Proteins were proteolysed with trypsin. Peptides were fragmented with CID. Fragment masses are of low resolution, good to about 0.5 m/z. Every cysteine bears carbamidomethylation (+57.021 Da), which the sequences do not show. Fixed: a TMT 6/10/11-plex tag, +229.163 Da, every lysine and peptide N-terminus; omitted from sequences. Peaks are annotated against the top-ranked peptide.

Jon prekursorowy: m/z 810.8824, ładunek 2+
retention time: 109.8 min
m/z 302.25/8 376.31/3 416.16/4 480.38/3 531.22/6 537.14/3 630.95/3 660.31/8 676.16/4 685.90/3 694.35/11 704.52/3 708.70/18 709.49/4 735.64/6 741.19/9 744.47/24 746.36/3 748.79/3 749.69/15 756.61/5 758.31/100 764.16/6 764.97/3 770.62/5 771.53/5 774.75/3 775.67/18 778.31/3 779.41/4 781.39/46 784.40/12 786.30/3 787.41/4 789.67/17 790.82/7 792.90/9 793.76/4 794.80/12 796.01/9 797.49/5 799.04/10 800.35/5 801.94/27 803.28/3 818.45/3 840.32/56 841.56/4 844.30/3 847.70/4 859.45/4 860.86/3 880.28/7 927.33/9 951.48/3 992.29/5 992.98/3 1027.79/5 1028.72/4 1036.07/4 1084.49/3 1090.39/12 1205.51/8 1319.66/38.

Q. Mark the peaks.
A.
302.25	y3 +PVS
416.16	y4 +N
531.22	y5 +D
694.35	y6 +Y
781.39	y7 +S
880.28	y8 +V
1084.49	y10 +GF
537.14	b2 +CF
741.19	b4 +GF
840.32	b5 +V
927.33	b6 +S
1090.39	b7 +Y
1205.51	b8 +D
1319.66	b9 +N
676.16	y6-H2O
764.16	y7-NH3
801.94	p-H2O²⁺
764.97	y7-NH3 13C

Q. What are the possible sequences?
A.
1. CFGFVSYDNPVS [firm]

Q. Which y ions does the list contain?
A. y3, y4, y5, y6, y7, y8 and y10.

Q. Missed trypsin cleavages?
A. None present.